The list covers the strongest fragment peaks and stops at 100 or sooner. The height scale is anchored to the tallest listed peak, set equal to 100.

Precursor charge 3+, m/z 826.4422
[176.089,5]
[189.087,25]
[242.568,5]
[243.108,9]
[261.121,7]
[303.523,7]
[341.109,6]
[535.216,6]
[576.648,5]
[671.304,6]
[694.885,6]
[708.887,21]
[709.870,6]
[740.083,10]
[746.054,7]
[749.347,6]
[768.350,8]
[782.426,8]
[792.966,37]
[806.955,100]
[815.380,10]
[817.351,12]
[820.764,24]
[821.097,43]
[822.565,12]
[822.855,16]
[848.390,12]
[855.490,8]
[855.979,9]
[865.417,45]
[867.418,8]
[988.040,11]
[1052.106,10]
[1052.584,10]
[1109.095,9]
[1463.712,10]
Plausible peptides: {"REKPRVQEKQHPVPPPAQNQN": "90%"}
Molecular formula: C106H173N37O32 | Matched intensity: 56% | Bond coverage: 6 of 20 | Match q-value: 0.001 | Protein match: Zyxin (ZYX, Q15942) | Protein's organism: Homo sapiens | Order not shown by the fragments: R1-H11, P12-V13, P16-A17, Q18-N19, Q20-N21
Fragment assignments: 243.11: y_2-H2O, 261.12: y_2, 671.30: y_6, 708.89: b_11^2, 768.35: y_7, 806.96: b_13^2, 820.76: parent-NH3^3, 821.10: parent-NH3^3 13C, 848.39: y_8-NH3, 855.49: b_14^2, 865.42: y_8, 988.04: b_17^2, 1109.10: b_19^2

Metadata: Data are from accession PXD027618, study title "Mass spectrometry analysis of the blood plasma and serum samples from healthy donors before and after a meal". The sample material stems from Homo sapiens. Take into account that no protease digestion was applied to these peptides. The mass spectrometer used for acquisition was Q Exactive HF.